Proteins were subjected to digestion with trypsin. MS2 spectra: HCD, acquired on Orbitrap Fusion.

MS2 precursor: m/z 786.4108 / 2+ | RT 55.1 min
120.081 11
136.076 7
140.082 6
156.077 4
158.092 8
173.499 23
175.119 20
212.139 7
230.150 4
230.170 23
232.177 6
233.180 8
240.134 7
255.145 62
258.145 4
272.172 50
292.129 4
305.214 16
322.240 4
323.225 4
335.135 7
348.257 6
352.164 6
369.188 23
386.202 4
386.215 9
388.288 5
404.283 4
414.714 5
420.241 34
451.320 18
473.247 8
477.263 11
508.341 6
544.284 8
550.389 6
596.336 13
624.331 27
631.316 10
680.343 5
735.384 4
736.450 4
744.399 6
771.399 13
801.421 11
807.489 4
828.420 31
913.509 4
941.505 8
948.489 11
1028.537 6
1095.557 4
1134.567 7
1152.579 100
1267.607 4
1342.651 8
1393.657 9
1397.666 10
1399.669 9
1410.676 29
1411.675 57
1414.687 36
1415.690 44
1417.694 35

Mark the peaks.
175.119 = y1 +R, 272.172 = y2 +P, 386.215 = y3 +N, 473.247 = y4 +S, 544.284 = y5 +A, 631.316 = y6 +S, 744.399 = y7 +L, 801.421 = y8 +G, 948.489 = y9 +F, 1095.557 = y10 +F, 1152.579 = y11 +G, 420.241 = b1 +(+304.21)-D, 477.263 = b2 +G, 624.331 = b3 +F, 771.399 = b4 +F, 828.420 = b5 +G, 941.505 = b6 +L, 1028.537 = b7 +S, 158.092 = y1-NH3, 255.145 = y2-NH3, 369.188 = y3-NH3, 1134.567 = y11-H2O, 596.336 = a3, 913.509 = a6, 240.134 = internal GLS-H2O, 258.145 = internal GLS, 352.164 = internal GFF, 120.081 = imm. F, 305.214 = cleaved tag

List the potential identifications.
1. (+304.21)-DGFFGLSASNPR (prob. 99%)

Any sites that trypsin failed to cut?
No.

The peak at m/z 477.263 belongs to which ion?
Ion: b2. m/z: 477.263. Corresponds to the first 2 residues (DG), charge 1+.

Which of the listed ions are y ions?
y1, y2, y3, y4, y5, y6, y7, y8, y9, y10 and y11.

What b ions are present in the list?
b1, b2, b3, b4, b5, b6 and b7.